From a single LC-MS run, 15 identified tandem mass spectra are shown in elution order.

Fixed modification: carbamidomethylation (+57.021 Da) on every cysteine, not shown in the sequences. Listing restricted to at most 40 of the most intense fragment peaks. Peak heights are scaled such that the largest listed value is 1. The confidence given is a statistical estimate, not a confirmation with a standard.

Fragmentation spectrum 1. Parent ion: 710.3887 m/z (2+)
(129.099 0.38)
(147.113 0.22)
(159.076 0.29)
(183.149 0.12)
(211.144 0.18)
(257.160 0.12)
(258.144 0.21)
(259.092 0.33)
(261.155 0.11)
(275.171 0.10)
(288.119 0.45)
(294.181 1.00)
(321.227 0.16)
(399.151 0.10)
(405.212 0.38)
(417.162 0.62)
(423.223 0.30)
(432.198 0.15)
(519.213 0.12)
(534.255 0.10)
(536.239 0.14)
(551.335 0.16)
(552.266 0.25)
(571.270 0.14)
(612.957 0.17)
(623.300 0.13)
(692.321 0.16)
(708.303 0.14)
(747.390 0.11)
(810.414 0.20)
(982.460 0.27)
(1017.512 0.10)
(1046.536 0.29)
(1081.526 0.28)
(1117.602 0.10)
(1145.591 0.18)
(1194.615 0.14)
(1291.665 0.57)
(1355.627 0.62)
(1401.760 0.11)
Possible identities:
  KPLVGDHQNGVQK, probability 0.99
Explained peaks:
1291.665,y(12)
1046.536,b(10)
1081.526,y(10)
982.460,y(9)
147.113,y(1)
258.144,y(2)-NH3
810.414,y(7)
1145.591,b(11)
321.227,b(3)-H2O
1194.615,y(11)
257.160,y(2)-H2O
1117.602,a(11)
275.171,y(2)

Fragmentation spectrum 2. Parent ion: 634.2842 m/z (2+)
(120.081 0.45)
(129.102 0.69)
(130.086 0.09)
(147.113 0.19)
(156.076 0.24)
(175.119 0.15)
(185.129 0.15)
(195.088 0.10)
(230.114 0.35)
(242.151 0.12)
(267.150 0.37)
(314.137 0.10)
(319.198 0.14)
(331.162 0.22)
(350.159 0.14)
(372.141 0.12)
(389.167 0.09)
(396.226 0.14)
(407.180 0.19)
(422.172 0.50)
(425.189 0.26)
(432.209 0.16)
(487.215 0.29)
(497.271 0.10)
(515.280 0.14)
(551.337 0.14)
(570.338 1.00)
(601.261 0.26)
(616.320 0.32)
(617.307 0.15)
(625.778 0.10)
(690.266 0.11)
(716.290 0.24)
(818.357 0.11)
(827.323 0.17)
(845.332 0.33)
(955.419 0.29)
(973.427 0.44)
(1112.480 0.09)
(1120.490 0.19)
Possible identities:
  FFKEDGHGHGH, probability 0.99
Explained peaks:
120.081,immonium F
973.427,y(9)
267.150,a(2)
845.332,y(8)
955.419,y(9)-H2O
487.215,y(9)^2+
601.261,y(6)
716.290,y(7)
156.076,y(1)
407.180,y(4)
1120.490,y(10)
827.323,y(8)-H2O
350.159,y(3)
625.778,precursor-NH3^2+
195.088,y(2)-H2O
1112.480,b(10)
389.167,y(4)-H2O

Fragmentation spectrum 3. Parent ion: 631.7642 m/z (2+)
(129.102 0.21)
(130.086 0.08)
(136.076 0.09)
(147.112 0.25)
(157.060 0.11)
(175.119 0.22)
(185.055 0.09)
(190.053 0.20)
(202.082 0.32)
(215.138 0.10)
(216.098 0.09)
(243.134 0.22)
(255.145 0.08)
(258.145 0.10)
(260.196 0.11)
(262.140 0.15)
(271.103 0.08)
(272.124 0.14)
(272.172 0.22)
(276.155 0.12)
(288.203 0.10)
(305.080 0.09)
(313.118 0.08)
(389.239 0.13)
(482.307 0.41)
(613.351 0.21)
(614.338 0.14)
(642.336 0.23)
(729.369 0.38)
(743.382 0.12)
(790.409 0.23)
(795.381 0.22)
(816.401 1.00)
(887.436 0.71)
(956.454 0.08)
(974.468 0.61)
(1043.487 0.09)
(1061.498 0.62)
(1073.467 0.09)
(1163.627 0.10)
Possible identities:
  (ac)-M(ox)DYSGTSTGGTK, probability 0.90
Explained peaks:
147.112,y(1)
795.381,y(9)
129.102,y(1)-H2O
190.053,b(1)
1073.467,y(11)
305.080,b(2)
136.076,immonium Y
130.086,y(1)-NH3

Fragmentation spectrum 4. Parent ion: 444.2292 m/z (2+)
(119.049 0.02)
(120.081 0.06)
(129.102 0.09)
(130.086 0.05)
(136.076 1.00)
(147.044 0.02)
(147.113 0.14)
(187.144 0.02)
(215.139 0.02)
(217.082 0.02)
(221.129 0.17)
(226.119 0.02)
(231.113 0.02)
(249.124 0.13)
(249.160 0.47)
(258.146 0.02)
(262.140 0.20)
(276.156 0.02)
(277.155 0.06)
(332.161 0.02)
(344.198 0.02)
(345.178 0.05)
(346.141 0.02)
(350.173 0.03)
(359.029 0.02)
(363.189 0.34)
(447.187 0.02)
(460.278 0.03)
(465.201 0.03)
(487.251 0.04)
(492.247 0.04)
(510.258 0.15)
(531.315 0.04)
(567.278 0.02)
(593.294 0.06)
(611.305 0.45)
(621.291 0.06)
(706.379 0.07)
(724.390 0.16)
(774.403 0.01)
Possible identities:
  YLTFTDK, probability 0.99
Explained peaks:
136.076,immonium Y
249.160,a(2)
611.305,y(5)
363.189,y(3)
262.140,y(2)
221.129,int(TF-CO)
724.390,y(6)
510.258,y(4)
147.113,y(1)
249.124,int(TF)
129.102,y(1)-H2O
706.379,y(6)-H2O
593.294,y(5)-H2O
120.081,immonium F
277.155,b(2)
130.086,y(1)-NH3
345.178,y(3)-H2O
492.247,y(4)-H2O
350.173,int(TFT)
465.201,int(TFTD)
215.139,int(LT)
217.082,int(TD)
231.113,int(TF-H2O)
332.161,int(TFT-H2O)
187.144,int(LT-CO)

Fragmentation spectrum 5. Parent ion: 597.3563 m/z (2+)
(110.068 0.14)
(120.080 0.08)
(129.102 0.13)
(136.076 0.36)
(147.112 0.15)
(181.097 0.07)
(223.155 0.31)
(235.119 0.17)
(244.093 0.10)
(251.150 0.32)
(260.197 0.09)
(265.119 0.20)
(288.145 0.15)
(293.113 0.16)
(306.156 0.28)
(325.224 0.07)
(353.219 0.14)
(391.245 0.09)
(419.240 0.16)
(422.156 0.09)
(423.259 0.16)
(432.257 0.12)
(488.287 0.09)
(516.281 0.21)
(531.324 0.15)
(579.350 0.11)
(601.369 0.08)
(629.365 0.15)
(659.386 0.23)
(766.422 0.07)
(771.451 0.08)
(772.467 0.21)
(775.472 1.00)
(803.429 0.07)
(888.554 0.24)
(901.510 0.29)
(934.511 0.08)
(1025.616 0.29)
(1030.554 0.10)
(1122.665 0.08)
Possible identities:
  APHLPVGVYIK, probability 0.99
Explained peaks:
775.472,y(7)
136.076,immonium Y
251.150,int(HL)
223.155,int(HL-CO)
1025.616,y(9)
306.156,b(3)
888.554,y(8)
516.281,int(PVGVY)
235.119,int(PH)
419.240,b(4)
423.259,y(3)
288.145,b(3)-H2O
147.112,y(1)
629.365,int(PVGVYI)
353.219,int(PVGV)
129.102,y(1)-H2O
579.350,y(5)
391.245,a(4)
260.197,y(2)
934.511,b(9)
1122.665,y(10)
771.451,b(8)
Apparently also in the isolation window: YEELQVTVGR (2+), giving b(2) 293.113, b(3) 422.156, y(4) 432.257, y(5) 531.324, y(6) 659.386, y(7) 772.467, y(8) 901.510, y(9) 1030.554

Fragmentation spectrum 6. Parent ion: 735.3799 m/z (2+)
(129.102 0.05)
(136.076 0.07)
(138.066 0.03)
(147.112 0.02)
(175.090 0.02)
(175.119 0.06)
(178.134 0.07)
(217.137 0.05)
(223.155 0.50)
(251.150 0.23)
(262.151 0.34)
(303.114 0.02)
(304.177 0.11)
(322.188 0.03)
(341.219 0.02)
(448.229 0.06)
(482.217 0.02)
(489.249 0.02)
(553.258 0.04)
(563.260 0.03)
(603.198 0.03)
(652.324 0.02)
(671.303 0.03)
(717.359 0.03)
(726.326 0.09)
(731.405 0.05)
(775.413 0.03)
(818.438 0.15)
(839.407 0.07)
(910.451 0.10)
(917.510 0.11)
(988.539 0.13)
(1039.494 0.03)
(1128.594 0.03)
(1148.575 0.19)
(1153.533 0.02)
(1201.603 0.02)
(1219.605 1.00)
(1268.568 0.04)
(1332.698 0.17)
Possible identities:
  HIACAVSGLIADSR, probability 0.99
Explained peaks:
1219.605,y(12)
223.155,a(2)
262.151,y(2)
251.150,b(2)
1148.575,y(11)
1332.698,y(13)
818.438,y(8)
988.539,y(10)
304.177,b(3)-H2O
917.510,y(9)
175.119,y(1)
731.405,y(7)
553.258,b(5)
322.188,b(3)
482.217,b(4)
652.324,b(6)
1201.603,y(12)-H2O
303.114,int(ACA)

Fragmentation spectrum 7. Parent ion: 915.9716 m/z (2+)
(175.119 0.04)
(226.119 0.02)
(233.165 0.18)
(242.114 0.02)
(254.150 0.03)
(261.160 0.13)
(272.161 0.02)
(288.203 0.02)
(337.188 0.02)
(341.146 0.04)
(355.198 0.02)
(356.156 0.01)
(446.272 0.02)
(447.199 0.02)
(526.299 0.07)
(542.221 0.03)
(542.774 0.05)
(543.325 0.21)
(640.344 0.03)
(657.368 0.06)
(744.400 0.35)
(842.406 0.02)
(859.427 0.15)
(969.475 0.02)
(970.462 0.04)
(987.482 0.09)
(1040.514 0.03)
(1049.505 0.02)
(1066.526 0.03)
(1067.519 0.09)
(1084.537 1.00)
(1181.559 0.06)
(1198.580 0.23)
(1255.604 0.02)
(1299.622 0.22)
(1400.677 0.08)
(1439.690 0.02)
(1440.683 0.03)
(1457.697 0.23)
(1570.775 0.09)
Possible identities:
  FLLGTTNPQDSNPGTIR, probability 0.99
Explained peaks:
1084.537,y(10)
744.400,y(7)
1198.580,y(11)
1457.697,y(14)
1299.622,y(12)
543.325,y(5)
233.165,a(2)
859.427,y(8)
261.160,b(2)
1570.775,y(15)
987.482,y(9)
1067.519,y(10)-NH3
1400.677,y(13)
526.299,y(5)-NH3
657.368,y(6)
1181.559,y(11)-NH3
542.774,y(10)^2+
175.119,y(1)
970.462,y(9)-NH3
341.146,int(PQD)
1440.683,y(14)-NH3
1066.526,y(10)-H2O
640.344,y(6)-NH3
542.221,int(PQDSN)
254.150,int(LGT-H2O)
226.119,int(PQ)
1439.690,y(14)-H2O
969.475,y(9)-H2O
446.272,y(4)
272.161,int(LGT)
288.203,y(2)
842.406,y(8)-NH3
356.156,int(SNPG)

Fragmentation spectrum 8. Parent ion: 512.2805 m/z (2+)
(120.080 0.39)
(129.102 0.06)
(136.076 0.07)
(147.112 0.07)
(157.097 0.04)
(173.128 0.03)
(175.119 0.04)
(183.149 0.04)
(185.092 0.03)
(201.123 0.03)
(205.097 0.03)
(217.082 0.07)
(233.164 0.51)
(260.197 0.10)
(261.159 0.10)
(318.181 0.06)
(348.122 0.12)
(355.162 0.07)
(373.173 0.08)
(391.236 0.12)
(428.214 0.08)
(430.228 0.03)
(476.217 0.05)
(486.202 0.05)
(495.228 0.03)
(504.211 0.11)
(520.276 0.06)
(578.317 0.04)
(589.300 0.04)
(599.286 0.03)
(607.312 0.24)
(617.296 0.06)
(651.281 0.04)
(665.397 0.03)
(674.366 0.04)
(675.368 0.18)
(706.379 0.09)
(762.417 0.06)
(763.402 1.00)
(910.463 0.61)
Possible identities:
  IFGVSEMLK, probability 0.99
Explained peaks:
763.402,y(7)
910.463,y(8)
233.164,a(2)
120.080,immonium F
607.312,y(5)
391.236,y(3)
348.122,int(SEM)
261.159,b(2)
260.197,y(2)
706.379,y(6)
373.173,int(GVSE)
147.112,y(1)
217.082,int(SE)
520.276,y(4)
318.181,b(3)
129.102,y(1)-H2O
589.300,y(5)-H2O
157.097,int(GV)
205.097,int(FG)

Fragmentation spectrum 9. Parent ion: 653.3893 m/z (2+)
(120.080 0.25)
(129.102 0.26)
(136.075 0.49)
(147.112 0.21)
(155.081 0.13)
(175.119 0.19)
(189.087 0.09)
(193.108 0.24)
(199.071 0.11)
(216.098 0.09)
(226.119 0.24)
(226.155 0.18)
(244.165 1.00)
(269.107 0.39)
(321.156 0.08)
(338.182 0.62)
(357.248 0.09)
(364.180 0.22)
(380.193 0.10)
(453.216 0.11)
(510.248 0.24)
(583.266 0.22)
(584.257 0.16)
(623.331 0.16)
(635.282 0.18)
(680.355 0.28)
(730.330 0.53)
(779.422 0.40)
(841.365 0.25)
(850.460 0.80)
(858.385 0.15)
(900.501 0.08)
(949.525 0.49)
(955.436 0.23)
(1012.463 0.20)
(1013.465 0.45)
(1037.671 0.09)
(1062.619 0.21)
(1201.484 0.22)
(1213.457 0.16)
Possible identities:
  HMLQLGVAVIPK, probability 0.99
Explained peaks:
244.165,y(2)
850.460,b(8)
949.525,b(9)
779.422,b(7)
269.107,b(2)
680.355,b(6)
129.102,y(1)-H2O
510.248,b(4)
364.180,b(3)-H2O
147.112,y(1)
1062.619,b(10)
226.155,y(2)-H2O
623.331,b(5)
1037.671,y(10)
357.248,y(3)

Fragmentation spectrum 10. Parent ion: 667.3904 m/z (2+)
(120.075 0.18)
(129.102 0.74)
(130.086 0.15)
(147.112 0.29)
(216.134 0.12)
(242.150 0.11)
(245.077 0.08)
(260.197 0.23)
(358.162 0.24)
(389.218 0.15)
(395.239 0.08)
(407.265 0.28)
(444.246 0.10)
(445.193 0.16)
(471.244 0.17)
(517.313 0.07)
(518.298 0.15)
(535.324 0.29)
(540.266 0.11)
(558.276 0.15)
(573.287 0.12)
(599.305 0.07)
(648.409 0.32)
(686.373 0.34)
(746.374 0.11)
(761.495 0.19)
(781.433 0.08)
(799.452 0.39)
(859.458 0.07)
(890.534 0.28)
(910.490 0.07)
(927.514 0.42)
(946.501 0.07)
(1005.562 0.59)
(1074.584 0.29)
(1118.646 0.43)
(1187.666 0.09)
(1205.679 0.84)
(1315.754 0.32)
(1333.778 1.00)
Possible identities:
  KSIDEIIQFLK, probability 0.99
Explained peaks:
1333.778,precursor
1205.679,y(10)
129.102,y(1)-H2O
1005.562,y(8)
1118.646,y(9)
927.514,b(8)
799.452,b(7)
686.373,b(6)
648.409,y(5)
147.112,y(1)
1074.584,b(9)
535.324,y(4)
407.265,y(3)
890.534,y(7)
358.162,int(IDE)
260.197,y(2)
761.495,y(6)
471.244,int(IDEI)
445.193,int(SIDE)
518.298,y(4)-NH3
130.086,y(1)-NH3
389.218,int(IQF)
216.134,b(2)
573.287,b(5)
242.150,int(IQ)
444.246,b(4)
1187.666,b(10)
245.077,int(DE)
910.490,b(8)-NH3
517.313,y(4)-H2O

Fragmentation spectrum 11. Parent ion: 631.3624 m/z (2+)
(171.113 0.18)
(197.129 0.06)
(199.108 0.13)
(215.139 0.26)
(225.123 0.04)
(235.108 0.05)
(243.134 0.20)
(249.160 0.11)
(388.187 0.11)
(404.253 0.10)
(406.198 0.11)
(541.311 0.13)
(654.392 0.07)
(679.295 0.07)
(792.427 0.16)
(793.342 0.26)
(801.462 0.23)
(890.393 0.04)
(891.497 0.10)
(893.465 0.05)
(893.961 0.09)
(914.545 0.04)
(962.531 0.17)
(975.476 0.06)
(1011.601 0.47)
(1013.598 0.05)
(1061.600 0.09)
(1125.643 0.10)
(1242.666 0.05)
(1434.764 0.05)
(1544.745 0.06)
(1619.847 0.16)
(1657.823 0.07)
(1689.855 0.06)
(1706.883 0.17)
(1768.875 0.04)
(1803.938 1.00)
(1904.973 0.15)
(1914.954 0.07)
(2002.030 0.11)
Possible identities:
  VTVAVFEVLER, probability 0.90
Explained peaks:
962.531,y(8)
792.427,y(6)
891.497,y(7)
1061.600,y(9)
Apparently also in the isolation window: ELYLPTPSWGNHNPIFIHSGLK (4+), giving b(2) 243.134, y(4) 404.253, b(3) 406.198, y(5) 541.311, y(6) 654.392, y(7) 801.462, y(8) 914.545, y(9) 1011.601, y(10) 1125.643, y(14) 1619.847, y(15) 1706.883, y(16) 1803.938, y(17) 1904.973, y(18) 2002.030

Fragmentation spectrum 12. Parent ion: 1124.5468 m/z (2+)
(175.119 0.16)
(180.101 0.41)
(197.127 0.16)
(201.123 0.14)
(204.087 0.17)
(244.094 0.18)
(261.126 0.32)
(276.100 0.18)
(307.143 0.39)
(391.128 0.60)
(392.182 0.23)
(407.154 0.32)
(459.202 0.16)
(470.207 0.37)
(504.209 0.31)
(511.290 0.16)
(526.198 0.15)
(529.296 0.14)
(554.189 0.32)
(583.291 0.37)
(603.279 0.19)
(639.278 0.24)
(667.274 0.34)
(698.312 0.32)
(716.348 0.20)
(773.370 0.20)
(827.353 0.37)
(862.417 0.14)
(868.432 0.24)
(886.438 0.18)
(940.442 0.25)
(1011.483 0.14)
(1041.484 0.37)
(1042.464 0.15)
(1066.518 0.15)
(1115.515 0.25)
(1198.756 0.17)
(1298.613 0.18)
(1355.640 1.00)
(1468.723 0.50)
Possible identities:
  IM(ox)QDYLIGGTVTLEDLYCK, probability 0.99
Explained peaks:
1355.640,y(12)
391.128,int(M(ox)QD)
1468.723,y(13)
307.143,y(2)
470.207,y(3)
583.291,y(4)
827.353,y(6)
1041.484,y(8)
667.274,b(5)
261.126,b(2)
407.154,int(QDY)
698.312,y(5)
554.189,int(M(ox)QDY)
504.209,b(4)
1115.515,precursor-H2O^2+
940.442,y(7)
639.278,a(5)
392.182,int(DYL)
603.279,b(5)-CH4SO
1298.613,y(11)
276.100,int(M(ox)Q)
197.127,b(2)-CH4SO
201.123,int(TV)

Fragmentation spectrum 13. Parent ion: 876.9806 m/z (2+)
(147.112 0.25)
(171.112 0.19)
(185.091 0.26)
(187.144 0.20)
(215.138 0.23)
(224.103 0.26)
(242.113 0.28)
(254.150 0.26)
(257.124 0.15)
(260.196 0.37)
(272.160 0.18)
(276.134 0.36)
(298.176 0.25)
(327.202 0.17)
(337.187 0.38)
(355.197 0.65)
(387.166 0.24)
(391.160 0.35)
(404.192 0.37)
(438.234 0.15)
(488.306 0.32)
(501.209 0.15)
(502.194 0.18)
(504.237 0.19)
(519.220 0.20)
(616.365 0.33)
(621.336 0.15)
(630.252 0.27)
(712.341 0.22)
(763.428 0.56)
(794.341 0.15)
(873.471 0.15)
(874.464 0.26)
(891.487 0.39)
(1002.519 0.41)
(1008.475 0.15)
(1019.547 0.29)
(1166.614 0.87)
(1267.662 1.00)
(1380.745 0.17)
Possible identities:
  LGTTLTFQQFQDILK, probability 0.99
Explained peaks:
1267.662,y(10)
1166.614,y(9)
355.197,b(4)-H2O
763.428,y(6)
1002.519,y(8)-NH3
891.487,y(7)
260.196,y(2)
404.192,int(FQQ)
276.134,int(FQ)
391.160,int(FQD)
616.365,y(5)
488.306,y(4)
1019.547,y(8)
874.464,y(7)-NH3
254.150,b(3)-H2O
147.112,y(1)
215.138,int(TL)
187.144,int(TL-CO)
519.220,int(QFQD)
171.112,b(2)
272.160,b(3)
1380.745,y(11)
873.471,y(7)-H2O
257.124,int(QQ)

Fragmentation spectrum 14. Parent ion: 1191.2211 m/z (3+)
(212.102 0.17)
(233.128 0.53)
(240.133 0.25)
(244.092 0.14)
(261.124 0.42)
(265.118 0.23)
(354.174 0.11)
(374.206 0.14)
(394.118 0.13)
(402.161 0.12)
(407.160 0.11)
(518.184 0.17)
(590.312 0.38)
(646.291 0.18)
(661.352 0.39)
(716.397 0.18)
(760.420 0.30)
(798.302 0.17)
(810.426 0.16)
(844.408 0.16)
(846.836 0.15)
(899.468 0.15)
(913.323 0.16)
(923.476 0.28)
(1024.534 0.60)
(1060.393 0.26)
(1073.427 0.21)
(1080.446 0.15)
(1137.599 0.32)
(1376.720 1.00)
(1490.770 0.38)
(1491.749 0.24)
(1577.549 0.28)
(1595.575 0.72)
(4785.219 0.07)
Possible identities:
  EYNEFKM(ox)DEDYDPYLINPAALTYVATDNIK, probability 0.90
Explained peaks:
1376.720,y(13)
1595.575,b(12)
1024.534,y(9)
233.128,int(PY-CO)
261.124,int(PY)
661.352,y(6)
1490.770,y(14)
590.312,y(5)
1137.599,y(10)
760.420,y(7)
1577.549,b(12)-H2O
923.476,y(8)
240.133,int(PAA)
265.118,a(2)
1073.427,b(8)
518.184,b(4)-H2O
212.102,int(NP)
798.302,b(12)^2+
846.836,b(13)^2+
244.092,int(NE)
374.206,int(PYL)
402.161,int(ATDN)
354.174,int(NPAA)
407.160,b(3)

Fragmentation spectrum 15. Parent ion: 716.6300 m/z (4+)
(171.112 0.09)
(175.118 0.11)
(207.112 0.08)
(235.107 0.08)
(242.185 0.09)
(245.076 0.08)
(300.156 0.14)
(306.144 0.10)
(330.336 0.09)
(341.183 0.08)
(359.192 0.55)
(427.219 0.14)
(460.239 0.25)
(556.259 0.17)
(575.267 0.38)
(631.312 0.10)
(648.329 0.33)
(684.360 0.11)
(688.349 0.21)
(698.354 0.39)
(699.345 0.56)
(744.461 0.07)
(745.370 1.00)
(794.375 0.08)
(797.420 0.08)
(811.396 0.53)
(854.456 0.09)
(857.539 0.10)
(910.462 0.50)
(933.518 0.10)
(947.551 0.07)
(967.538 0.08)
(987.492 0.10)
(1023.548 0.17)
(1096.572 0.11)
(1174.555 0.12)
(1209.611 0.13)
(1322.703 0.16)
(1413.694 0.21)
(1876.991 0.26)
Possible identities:
  KDIYQYVLGEIKPTLDELGIDTPDK, probability 0.99
Explained peaks:
745.370,y(7)
359.192,y(3)
811.396,b(6)
910.462,b(7)
698.354,y(13)-H2O^2+
575.267,y(5)
648.329,b(5)
1876.991,b(16)
460.239,y(4)
688.349,y(6)
1413.694,y(13)
556.259,int(PTLDE)
1023.548,b(8)
1322.703,b(11)
427.219,int(PTLD)
300.156,int(LGE)
1209.611,b(10)
631.312,b(5)-NH3
987.492,y(9)
171.112,int(LG)
242.185,int(IK)
245.076,int(DE)
341.183,y(3)-H2O
794.375,b(6)-NH3

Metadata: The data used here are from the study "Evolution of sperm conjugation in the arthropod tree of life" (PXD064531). Experimental condition: organism: Cuerna striata; material: spermatostyles (pooled from several males); extract: SDS-PAGE gel slice, in-gel tryptic digest; fraction: gel slice 4. enzyme=trypsin. Spectrometer: Orbitrap Fusion Lumos.